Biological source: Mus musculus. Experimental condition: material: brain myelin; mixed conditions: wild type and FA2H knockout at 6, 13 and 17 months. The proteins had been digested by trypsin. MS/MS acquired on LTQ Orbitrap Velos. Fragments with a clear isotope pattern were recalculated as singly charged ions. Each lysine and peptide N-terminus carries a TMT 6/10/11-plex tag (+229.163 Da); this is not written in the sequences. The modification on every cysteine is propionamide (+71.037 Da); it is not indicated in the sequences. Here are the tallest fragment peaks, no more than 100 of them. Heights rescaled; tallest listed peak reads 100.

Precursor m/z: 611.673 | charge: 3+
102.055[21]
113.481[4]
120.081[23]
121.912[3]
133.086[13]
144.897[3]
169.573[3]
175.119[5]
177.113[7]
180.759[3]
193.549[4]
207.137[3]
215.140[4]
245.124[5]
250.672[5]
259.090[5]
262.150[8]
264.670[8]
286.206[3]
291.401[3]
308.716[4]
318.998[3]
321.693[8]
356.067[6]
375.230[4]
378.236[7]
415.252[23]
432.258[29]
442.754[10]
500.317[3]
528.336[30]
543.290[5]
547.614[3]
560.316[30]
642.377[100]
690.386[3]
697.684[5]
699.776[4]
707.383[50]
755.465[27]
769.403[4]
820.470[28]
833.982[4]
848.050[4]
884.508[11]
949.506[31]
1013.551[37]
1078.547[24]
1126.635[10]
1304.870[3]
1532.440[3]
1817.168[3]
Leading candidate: NAINIEELFQGISR (99%)
PTMs: only the fixed ones
Molecular formula: C78[13C]4H134N21[15N]O25
Explained intensity: 77%
Backbone bonds with an ion: 12 of 13
Protein match: Ras-related protein Rab-31 (Rab31, Q921E2)
Position in protein: 152-165
Taxon: Mus musculus
Precursor neutral mass: 1831.997 Da
Labelled peaks:
642.38 → b4
707.38 → y6
1013.55 → b7
949.51 → y8
528.34 → b3
560.32 → y5
432.26 → y4
820.47 → y7
755.47 → b5
1078.55 → y9
415.25 → b2
120.08 → immonium F
102.06 → immonium E
884.51 → b6
1126.64 → b8
262.15 → y2
175.12 → y1
543.29 → y5-NH3
245.12 → y2-NH3
375.23 → y3